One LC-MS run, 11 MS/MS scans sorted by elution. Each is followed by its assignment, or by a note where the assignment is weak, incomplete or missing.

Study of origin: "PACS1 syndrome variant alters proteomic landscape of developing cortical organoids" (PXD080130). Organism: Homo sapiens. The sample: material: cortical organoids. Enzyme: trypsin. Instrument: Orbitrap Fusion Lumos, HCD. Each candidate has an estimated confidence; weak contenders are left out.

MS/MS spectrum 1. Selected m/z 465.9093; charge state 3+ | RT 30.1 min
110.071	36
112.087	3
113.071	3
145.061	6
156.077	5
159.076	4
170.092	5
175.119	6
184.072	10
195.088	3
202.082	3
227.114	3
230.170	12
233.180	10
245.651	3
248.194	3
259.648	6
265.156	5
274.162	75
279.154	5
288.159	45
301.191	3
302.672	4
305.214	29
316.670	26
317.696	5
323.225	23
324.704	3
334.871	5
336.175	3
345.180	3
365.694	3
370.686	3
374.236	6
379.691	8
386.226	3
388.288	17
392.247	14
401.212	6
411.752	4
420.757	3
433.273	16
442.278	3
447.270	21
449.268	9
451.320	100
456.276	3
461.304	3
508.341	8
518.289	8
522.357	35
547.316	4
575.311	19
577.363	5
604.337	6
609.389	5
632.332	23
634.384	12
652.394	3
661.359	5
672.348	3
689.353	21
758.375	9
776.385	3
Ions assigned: 184.072 is internal GGS-H2O, 202.082 is internal GGS, 305.214 is whole tag, 324.704 is y4-H2O^2, 392.247 is b1, 449.268 is b2, 451.320 is y1, 518.289 is b3-H3PO4, 522.357 is y2, 575.311 is b4-H3PO4, 609.389 is y3, 632.332 is b5-H3PO4, 689.353 is b6-H3PO4, 776.385 is b7-H3PO4
Peptide: (tmtpro)-SGS(ph)GGGSAK(tmtpro)
Confidence: confident
Calculated monoisotopic mass: 1394.7052 Da
Bond coverage: 5 of 8
Source protein: Serine/threonine-protein kinase WNK1 (WNK1, Q9H4A3)
Position in protein: 183-191
Species: Homo sapiens
Residues whose order the peaks leave open: S3-G6

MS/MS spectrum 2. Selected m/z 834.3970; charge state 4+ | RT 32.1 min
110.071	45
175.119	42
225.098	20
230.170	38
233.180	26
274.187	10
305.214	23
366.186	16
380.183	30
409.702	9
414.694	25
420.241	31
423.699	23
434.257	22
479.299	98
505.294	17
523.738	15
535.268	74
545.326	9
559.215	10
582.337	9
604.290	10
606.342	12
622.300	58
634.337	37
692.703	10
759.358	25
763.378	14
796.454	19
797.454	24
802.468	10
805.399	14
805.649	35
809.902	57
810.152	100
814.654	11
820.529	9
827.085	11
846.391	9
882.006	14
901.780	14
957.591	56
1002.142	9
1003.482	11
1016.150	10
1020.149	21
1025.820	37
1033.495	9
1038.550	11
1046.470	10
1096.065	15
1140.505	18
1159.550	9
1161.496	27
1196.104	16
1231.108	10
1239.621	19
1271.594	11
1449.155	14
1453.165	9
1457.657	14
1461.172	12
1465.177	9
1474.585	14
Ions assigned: 110.071 is immonium H, 175.119 is y1, 225.098 is internal SH, 274.187 is y2, 305.214 is whole tag, 380.183 is b4^2, 414.694 is b5-H2O^2, 420.241 is b1, 423.699 is b5^2, 479.299 is y5^2, 523.738 is b7^2, 535.268 is b2, 545.326 is y8^3, 604.290 is b3-H2O, 622.300 is b3, 759.358 is b4, 809.902 is parent-H3PO4^4, 810.152 is parent-H3PO4^4 13C, 820.529 is y4, 846.391 is b5, 882.006 is y9^2, 957.591 is y5, 1038.550 is y12-H3PO4^2, 1046.470 is b7, 1096.065 is y13-H3PO4^2, 1140.505 is b15-H3PO4^2, 1161.496 is b8, 1196.104 is y15-H3PO4^2, 1239.621 is y16-H3PO4^2, 1449.155 is y19-H2O^2, 1465.177 is b17-H2O^2, 1474.585 is b11-H3PO4
Peptide: (tmtpro)-DDSHSAEDS(ph)EDEK(tmtpro)EDHK(tmtpro)NVR
Confidence: confident
Calculated monoisotopic mass: 3333.5568 Da
Bond coverage: 13 of 19
Source protein: Nuclear ubiquitous casein and cyclin-dependent kinase substrate 1 (NUCKS1, Q9H1E3)
Position in protein: 71-90
Species: Homo sapiens
Residues whose order the peaks leave open: A6-E7, S9-D11, K13-D15, K17-N18

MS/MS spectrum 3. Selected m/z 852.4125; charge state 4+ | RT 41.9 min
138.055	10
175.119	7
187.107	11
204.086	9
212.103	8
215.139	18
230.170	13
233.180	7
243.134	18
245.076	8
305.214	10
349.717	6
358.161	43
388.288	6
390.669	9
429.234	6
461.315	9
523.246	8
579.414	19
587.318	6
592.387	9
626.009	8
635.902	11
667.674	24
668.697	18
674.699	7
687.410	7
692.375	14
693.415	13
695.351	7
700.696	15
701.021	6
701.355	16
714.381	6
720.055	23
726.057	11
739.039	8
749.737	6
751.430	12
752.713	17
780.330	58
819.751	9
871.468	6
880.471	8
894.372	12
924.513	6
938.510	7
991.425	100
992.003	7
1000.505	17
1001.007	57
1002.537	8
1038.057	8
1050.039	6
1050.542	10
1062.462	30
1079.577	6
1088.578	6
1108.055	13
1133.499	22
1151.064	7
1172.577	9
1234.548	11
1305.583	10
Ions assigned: 175.119 is y1, 305.214 is whole tag, 349.717 is b4-H3PO4^2, 390.669 is y7^2, 461.315 is b1, 523.246 is y5, 687.410 is b7-H3PO4^2, 701.355 is b14^3, 780.330 is y7, 894.372 is y8, 938.510 is b13-H3PO4^2, 991.425 is y9, 1002.537 is b14-H3PO4^2, 1038.057 is b15-H3PO4^2, 1062.462 is y10, 1088.578 is b16-H3PO4^2, 1133.499 is y11, 1234.548 is y12, 1305.583 is y13
Peptide: (tmtpro)-RPAS(ph)QK(tmtpro)DSGAASEQATAAPNPC(cam)SSSSR
Confidence: confident
Calculated monoisotopic mass: 3405.6230 Da
Bond coverage: 10 of 26
Source protein: Lipase maturation factor 2 (LMF2, Q9BU23)
Position in protein: 675-701
Species: Homo sapiens
Residues whose order the peaks leave open: P2-Q14, P21-C22

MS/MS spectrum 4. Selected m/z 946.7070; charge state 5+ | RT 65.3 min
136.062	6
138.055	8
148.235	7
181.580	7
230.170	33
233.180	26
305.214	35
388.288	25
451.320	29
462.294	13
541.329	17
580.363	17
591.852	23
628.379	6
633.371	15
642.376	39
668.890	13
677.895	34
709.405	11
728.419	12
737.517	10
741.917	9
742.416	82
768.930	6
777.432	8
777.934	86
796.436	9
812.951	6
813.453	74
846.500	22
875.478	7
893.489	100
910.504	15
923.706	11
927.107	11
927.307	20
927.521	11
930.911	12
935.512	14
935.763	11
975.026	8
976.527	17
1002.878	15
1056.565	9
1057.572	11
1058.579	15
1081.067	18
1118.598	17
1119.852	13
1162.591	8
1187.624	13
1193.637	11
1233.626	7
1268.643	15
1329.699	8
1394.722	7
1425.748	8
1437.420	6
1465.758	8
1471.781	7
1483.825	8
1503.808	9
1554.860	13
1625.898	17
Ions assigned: 305.214 is whole tag, 451.320 is y1, 462.294 is b3^2, 541.329 is b5^2, 580.363 is y2, 591.852 is b6^2, 633.371 is b7-H2O^2, 642.376 is b7^2, 668.890 is b8-H2O^2, 677.895 is b8^2, 709.405 is y3, 737.517 is b1, 742.416 is b9^2, 768.930 is b10-H2O^2, 777.934 is b10^2, 796.436 is y4, 813.453 is b11^2, 846.500 is internal PATGSK(tmtpro), 875.478 is y5-H2O, 893.489 is y5, 910.504 is y12-H3PO4^2, 927.107 is parent-H3PO4^5, 927.307 is parent-H3PO4^5 13C, 975.026 is y13-H3PO4^2, 976.527 is b15^2, 1081.067 is y15-H3PO4^2, 1162.591 is y8-H3PO4, 1233.626 is y9-H3PO4, 1483.825 is b9, 1503.808 is y21-H3PO4^2, 1554.860 is b10, 1625.898 is b11
Peptide: (tmtpro)-K(tmtpro)GEGTTTAEAAPATGSK(tmtpro)PDEPGK(tmtpro)AGET(ph)PSEEK(tmtpro)
Confidence: confident
Calculated monoisotopic mass: 4728.4814 Da
Bond coverage: 15 of 31
Source protein: Neuromodulin (GAP43, P17677)
Position in protein: 81-112
Species: Homo sapiens
Residues whose order the peaks leave open: G2-E3, G4-T5, P12-G15, S16-T27

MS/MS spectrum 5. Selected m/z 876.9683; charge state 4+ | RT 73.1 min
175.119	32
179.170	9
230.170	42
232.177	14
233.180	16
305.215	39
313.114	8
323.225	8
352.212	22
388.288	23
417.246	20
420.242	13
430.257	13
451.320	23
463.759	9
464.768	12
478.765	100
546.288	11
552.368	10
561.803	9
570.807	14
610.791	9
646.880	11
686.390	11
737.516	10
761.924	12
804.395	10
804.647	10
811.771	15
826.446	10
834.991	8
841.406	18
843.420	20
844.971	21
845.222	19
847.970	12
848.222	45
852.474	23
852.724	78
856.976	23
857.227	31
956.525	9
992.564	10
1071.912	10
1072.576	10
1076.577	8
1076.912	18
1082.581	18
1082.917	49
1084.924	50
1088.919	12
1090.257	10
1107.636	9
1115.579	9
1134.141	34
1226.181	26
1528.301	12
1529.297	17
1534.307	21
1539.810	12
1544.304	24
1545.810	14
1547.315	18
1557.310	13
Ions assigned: 175.119 is y1, 305.215 is whole tag, 352.212 is b5^2, 417.246 is y3, 478.765 is b8-H3PO4^2, 546.288 is y4, 570.807 is b10-H3PO4^2, 610.791 is b10-H2O^2, 686.390 is b5-NH3, 761.924 is b14-H3PO4^2, 834.991 is y8^2, 852.474 is parent-H3PO4^4, 852.724 is parent-H3PO4^4 13C, 956.525 is b8-H3PO4, 992.564 is y11^2, 1107.636 is y6, 1134.141 is y14^2, 1226.181 is y16^2
Peptide: (tmtpro)-AGGGRPSS(ph)PSPSVVSEK(tmtpro)EK(tmtpro)EELER
Confidence: fairly confident
Calculated monoisotopic mass: 3503.8443 Da
Bond coverage: 9 of 23
Source protein: Calcium-dependent secretion activator 1 (CADPS, Q9ULU8)
Position in protein: 84-107
Species: Homo sapiens
Residues whose order the peaks leave open: A1-R5, P6-S8, P9-S10, P11-V13, V14-E16, K17-E18, K19-E20, L22-E23

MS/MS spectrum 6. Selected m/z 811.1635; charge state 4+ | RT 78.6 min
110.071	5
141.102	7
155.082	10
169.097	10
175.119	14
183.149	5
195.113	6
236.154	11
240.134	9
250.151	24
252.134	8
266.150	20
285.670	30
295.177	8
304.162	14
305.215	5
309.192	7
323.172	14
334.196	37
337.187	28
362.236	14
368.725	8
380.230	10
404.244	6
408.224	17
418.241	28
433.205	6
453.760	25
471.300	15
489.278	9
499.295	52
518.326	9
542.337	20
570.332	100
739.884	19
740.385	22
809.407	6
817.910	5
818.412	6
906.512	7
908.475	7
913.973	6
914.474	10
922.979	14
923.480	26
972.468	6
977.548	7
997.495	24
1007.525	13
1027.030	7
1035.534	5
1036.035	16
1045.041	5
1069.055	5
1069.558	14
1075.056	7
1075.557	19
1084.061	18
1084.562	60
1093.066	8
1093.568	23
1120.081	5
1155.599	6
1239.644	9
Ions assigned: 110.071 is immonium H, 141.102 is internal AP-CO, 155.082 is internal PG, 169.097 is internal AP, 175.119 is y1, 195.113 is internal PP, 240.134 is internal PAA, 250.151 is b2^2, 252.134 is internal PGP, 266.150 is internal APP, 285.670 is b3^2, 304.162 is y2, 305.215 is whole tag, 323.172 is internal PPQ, 334.196 is b4^2, 337.187 is internal APPA, 362.236 is b1, 408.224 is internal PPAAA, 418.241 is b6^2, 433.205 is y3, 453.760 is b7^2, 471.300 is a2, 489.278 is b8^2, 499.295 is b2, 542.337 is a3, 570.332 is b3, 739.884 is y12^2, 740.385 is y12^2 13C, 817.910 is y14-H3PO4^2, 818.412 is y14-H3PO4^2 13C, 906.512 is b7, 922.979 is y16-H3PO4^2, 923.480 is y16-H3PO4^2 13C, 977.548 is b8, 997.495 is y8, 1035.534 is y19-H3PO4^2, 1084.061 is y20-H3PO4^2
Peptide: (tmtpro)-GHAPPAAAPGPAPLSS(ph)PVREPPQLEEER
Confidence: fairly confident
Also possible: (tmtpro)-GHAPPAAAPGPAPLS(ph)SPVREPPQLEEER - doubtful
Calculated monoisotopic mass: 3240.6253 Da
Bond coverage: 12 of 27
Source protein: Transmembrane protein 163 (TMEM163, Q8TC26)
Position in protein: 23-50
Species: Homo sapiens
Residues whose order the peaks leave open: P5-A6, P9-S16, P17-E20, P21-E25

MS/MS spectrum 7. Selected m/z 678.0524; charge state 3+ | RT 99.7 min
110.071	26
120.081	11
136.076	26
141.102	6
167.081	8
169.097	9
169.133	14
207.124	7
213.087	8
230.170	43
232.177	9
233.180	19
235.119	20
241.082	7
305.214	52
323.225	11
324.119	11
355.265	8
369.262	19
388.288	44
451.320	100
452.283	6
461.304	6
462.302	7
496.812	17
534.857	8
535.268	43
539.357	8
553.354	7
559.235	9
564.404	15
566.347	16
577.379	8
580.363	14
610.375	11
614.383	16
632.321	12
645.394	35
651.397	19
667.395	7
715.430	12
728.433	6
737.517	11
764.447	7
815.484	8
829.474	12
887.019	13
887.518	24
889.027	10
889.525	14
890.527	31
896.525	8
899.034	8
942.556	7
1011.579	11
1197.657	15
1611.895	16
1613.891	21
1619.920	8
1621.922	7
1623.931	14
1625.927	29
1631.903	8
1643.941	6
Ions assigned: 136.076 is immonium Y, 305.214 is whole tag, 369.262 is b1^2, 451.320 is y1, 462.302 is b2^2, 496.812 is b3-H3PO4^2, 553.354 is b4-H3PO4^2, 610.375 is b5-H3PO4^2, 614.383 is y2, 645.394 is parent-H3PO4^3, 715.430 is y3, 737.517 is b1, 829.474 is y4, 942.556 is y5, 1011.579 is y6-H3PO4, 1197.657 is y7-H3PO4
Peptide: (tmtpro)-K(tmtpro)WS(ph)LNTYK(tmtpro)
Confidence: fairly confident
Calculated monoisotopic mass: 2031.1376 Da
Bond coverage: 7 of 7
Source protein: Arfaptin-1 (ARFIP1, P53367)
Position in protein: 130-137
Species: Homo sapiens
Residues whose order the peaks leave open: none

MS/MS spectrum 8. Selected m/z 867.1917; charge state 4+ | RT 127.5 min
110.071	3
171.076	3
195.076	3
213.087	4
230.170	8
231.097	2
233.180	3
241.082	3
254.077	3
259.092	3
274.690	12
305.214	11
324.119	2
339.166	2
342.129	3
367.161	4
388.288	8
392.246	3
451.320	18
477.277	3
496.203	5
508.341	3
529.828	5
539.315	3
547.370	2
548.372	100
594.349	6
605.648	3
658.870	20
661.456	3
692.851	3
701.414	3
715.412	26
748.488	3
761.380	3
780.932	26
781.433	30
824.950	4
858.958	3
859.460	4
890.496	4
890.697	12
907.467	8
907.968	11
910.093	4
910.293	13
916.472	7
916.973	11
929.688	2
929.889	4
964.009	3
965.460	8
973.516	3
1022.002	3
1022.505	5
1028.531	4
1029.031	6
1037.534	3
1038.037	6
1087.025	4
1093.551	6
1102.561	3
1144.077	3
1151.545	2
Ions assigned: 213.087 is internal ET-H2O, 231.097 is internal ET, 241.082 is internal EE-H2O, 259.092 is internal EE, 274.690 is y2^2, 305.214 is whole tag, 392.246 is b1, 451.320 is y1, 529.828 is b4^2, 539.315 is b2, 548.372 is y2, 594.349 is b5^2, 658.870 is b6^2, 661.456 is y3, 715.412 is b7^2, 748.488 is y4, 780.932 is b8^2, 781.433 is b8^2 13C, 858.958 is b10-H3PO4^2, 859.460 is b10-H3PO4^2 13C, 916.472 is b11-H3PO4^2, 916.973 is b11-H3PO4^2 13C, 965.460 is b11^2, 1022.002 is b12^2, 1022.505 is b12^2 13C, 1037.534 is b13-H3PO4^2, 1038.037 is b13-H3PO4^2 13C
Peptide: (tmtpro)-SFSK(tmtpro)EELMS(ph)SDLEETAGSTSIPK(tmtpro)
Confidence: tentative
Also possible: (tmtpro)-SFSK(tmtpro)EELMSS(ph)DLEETAGSTSIPK(tmtpro) - tentative
Source protein: Nucleolar protein 56 (NOP56, O00567)
Position in protein: 511-533
Species: Homo sapiens

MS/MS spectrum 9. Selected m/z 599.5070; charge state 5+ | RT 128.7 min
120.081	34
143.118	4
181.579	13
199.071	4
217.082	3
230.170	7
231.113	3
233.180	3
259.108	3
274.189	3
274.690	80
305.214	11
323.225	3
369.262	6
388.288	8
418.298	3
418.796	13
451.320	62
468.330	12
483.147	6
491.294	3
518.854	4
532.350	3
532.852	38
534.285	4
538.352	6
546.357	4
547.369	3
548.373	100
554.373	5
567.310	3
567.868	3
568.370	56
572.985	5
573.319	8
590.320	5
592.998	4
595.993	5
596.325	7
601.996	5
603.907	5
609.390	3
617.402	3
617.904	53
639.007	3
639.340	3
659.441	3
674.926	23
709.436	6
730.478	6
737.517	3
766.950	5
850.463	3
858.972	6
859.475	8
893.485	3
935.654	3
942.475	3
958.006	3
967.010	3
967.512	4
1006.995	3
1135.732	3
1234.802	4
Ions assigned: 120.081 is immonium F, 274.690 is y2^2, 305.214 is whole tag, 369.262 is b1^2, 418.796 is b2^2, 451.320 is y1, 468.330 is b3^2, 532.852 is b4^2, 548.373 is y2, 568.370 is b5^2, 609.390 is b6-NH3^2, 617.904 is b6^2, 674.926 is b7^2, 709.436 is b8-H3PO4^2, 737.517 is b1, 766.950 is b9-H3PO4^2, 935.654 is b3, 1135.732 is b5, 1234.802 is b6
Peptide: (tmtpro)-K(tmtpro)VVEAVNS(ph)DSDS(ph)EFGIPK(tmtpro)
Confidence: tentative
Also possible: (tmtpro)-K(tmtpro)VVEAVNS(ph)DS(ph)DSEFGIPK(tmtpro) - tentative
Source protein: DNA topoisomerase 2-beta (TOP2B, Q02880)
Position in protein: 1515-1532
Species: Homo sapiens

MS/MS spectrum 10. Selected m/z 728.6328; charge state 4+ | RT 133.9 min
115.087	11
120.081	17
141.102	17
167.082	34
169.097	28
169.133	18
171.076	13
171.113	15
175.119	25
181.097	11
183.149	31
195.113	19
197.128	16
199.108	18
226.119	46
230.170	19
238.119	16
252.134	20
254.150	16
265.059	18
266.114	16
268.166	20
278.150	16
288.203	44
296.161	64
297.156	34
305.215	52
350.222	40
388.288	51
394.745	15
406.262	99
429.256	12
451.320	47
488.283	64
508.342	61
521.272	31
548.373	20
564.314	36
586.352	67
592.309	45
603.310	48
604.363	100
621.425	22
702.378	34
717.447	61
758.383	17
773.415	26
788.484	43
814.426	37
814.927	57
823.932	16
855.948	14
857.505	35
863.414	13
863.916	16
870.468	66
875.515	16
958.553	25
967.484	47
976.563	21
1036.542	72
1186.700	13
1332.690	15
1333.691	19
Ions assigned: 141.102 is internal AP-CO, 169.097 is internal AP, 171.113 is internal AV, 175.119 is y1, 181.097 is internal PT-H2O, 195.113 is internal PP, 199.108 is internal PT, 226.119 is internal PQ, 265.059 is internal PS(ph), 268.166 is internal PAV, 278.150 is internal PPT-H2O, 288.203 is y2, 296.161 is internal PPT, 297.156 is internal PQA, 305.215 is whole tag, 406.262 is b1, 488.283 is y4, 521.272 is internal PPTPQ, 586.352 is b3-H2O, 592.309 is internal PPTPQA, 603.310 is y5, 604.363 is b3, 702.378 is y6, 717.447 is b4, 773.415 is y7, 788.484 is b5, 814.426 is y16-H3PO4^2, 814.927 is y16-H3PO4^2 13C, 857.505 is b6-H2O, 863.414 is y16^2, 863.916 is y16^2 13C, 870.468 is y8, 875.515 is b6, 958.553 is b7-H2O, 976.563 is b7, 1036.542 is y10-H3PO4, 1186.700 is b9, 1332.690 is y13-H3PO4, 1333.691 is y13-H3PO4 13C
Peptide: (tmtpro)-TPTLASTPIPPTPQAPS(ph)PAVDAEIR
Confidence: confident
Calculated monoisotopic mass: 2910.5064 Da
Bond coverage: 14 of 24
Source protein: Nestin (NES, P48681)
Position in protein: 382-406
Species: Homo sapiens
Residues whose order the peaks leave open: P2-T3, P8-I9, P10-S17, A22-E23

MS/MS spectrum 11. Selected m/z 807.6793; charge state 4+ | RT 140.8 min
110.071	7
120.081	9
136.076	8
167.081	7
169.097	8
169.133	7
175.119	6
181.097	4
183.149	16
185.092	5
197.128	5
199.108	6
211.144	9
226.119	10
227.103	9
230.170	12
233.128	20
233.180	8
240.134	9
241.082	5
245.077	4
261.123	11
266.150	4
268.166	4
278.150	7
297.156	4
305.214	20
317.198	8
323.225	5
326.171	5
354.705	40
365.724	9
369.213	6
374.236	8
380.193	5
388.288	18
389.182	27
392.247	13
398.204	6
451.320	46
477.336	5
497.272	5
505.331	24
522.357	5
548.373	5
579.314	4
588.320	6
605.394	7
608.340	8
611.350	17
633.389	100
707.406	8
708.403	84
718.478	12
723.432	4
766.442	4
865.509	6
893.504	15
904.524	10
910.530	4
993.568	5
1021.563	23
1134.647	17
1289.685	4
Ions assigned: 136.076 is immonium Y, 169.097 is internal PA, 169.133 is internal PV-CO, 183.149 is internal IP-CO, 197.128 is internal PV, 211.144 is internal IP, 226.119 is internal QP, 233.128 is internal PY-CO, 240.134 is internal PAA, 261.123 is internal PY, 297.156 is internal GPAA, 305.214 is whole tag, 354.705 is y3^2, 369.213 is internal PITG, 389.182 is internal QPY, 392.247 is b1, 451.320 is y1, 477.336 is a2, 505.331 is b2, 605.394 is a3, 611.350 is y2, 633.389 is b3, 708.403 is y3, 865.509 is a5, 893.504 is b5, 904.524 is y5, 993.568 is a6, 1021.563 is b6, 1134.647 is b7, 1289.685 is y9-H3PO4
Peptide: (tmtpro)-SIQPYQIPITGPAAVTSQS(ph)PVPC(cam)K(tmtpro)
Confidence: tentative
Also possible: (tmtpro)-SIQPYQIPITGPAAVTS(ph)QSPVPC(cam)K(tmtpro) - doubtful; (tmtpro)-SIQPYQIPITGPAAVT(ph)SQSPVPC(cam)K(tmtpro) - doubtful; (tmtpro)-SIQPYQIPIT(ph)GPAAVTSQSPVPC(cam)K(tmtpro) - doubtful
Source protein: Regulator of MON1-CCZ1 complex (RMC1, Q96DM3)
Position in protein: 311-334
Species: Homo sapiens